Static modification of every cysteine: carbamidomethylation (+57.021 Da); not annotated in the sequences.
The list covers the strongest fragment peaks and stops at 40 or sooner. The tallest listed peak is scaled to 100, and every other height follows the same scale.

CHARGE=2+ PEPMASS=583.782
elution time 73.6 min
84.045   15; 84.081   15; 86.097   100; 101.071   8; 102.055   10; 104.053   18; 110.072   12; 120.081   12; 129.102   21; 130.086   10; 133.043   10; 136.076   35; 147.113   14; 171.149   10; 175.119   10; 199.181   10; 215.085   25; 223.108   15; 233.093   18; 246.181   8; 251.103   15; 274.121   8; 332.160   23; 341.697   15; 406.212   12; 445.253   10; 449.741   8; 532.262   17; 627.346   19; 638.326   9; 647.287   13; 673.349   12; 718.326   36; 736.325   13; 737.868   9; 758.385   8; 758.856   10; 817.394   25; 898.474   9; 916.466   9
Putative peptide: YSVVADWNGR (prob. 99%)
Mods: none; Formula: C52H75N15O16; Calculated monoisotopic mass: 1165.5516 Da; Backbone bonds with an ion: 6 of 9; From protein: Uncharacterized protein (NEMVEDRAFT_v1g236748, A7RYG0); Protein positions: 176-185; Taxon: Nematostella vectensis; Measured neutral mass: 1165.549 Da
Fragment annotation: y1 (175.12), y4 (532.26), y5 (647.29), y6 (718.33), y7 (817.39), y8 (916.47), b2 (251.10), b2-H2O (233.09), b3-H2O (332.16), a2 (223.11), imm. Y (136.08)

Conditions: The sample was taken from Nematostella vectensis. Enzymatic digestion was performed using trypsin. The spectra come from Q Exactive, and fragmentation was by HCD.